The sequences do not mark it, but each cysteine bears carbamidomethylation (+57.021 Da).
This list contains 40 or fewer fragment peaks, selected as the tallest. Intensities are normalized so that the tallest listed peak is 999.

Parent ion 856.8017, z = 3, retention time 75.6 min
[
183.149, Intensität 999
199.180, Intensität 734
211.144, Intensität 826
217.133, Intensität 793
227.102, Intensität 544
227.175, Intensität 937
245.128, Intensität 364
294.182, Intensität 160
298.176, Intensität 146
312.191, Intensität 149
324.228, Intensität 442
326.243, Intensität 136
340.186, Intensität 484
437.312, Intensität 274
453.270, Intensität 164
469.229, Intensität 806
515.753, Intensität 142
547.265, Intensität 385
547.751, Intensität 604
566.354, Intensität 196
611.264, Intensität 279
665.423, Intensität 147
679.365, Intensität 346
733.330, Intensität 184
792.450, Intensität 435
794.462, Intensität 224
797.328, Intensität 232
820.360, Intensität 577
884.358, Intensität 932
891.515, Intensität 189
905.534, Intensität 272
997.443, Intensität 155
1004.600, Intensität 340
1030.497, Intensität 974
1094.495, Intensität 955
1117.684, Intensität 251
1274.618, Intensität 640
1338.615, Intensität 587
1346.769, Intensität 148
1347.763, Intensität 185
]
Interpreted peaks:
mz,ion
1030.50,y10-CH4SO+
1094.50,y10+
227.18,b2+
884.36,y8+
469.23,internal-PEIE
199.18,a2+
1274.62,y12-CH4SO+
547.75,y10++
1338.62,y12+
820.36,y8-CH4SO+
340.19,internal-PEI
324.23,internal-PLI
547.27,y5-CH4SO+
679.37,internal-PEIEPL
1004.60,b9+
611.26,y5+
437.31,internal-PLIL
1117.68,b10+
797.33,y7+
794.46,b7+
891.52,b8+
733.33,y7-CH4SO+
453.27,internal-IEPL
997.44,y9+
665.42,b6+
298.18,internal-PIS
515.75,y10-CH4SO++
326.24,b3+
Suggested sequence: LIVPEIEPLILPFPISADM[Oxidation]SAMR (65%); or LIVPEIEPLILPFPISADMSAM[Oxidation]R (30%)
Positional isomers that this scan does not fully resolve.
Source protein: Phenylalanine--tRNA ligase beta subunit (pheT, B6EN07)
Location: 523-545
Observed mass: 2567.383 Da

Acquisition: The sample analysed here came from Aliivibrio salmonicida LFI1238. Conditions of this sample: strain: LFI1238; medium: minimal medium with 1% beta-chitin as sole carbon source; time: mid-exponential phase. For digestion, trypsin was used. Data were collected with HCD fragmentation on Q Exactive.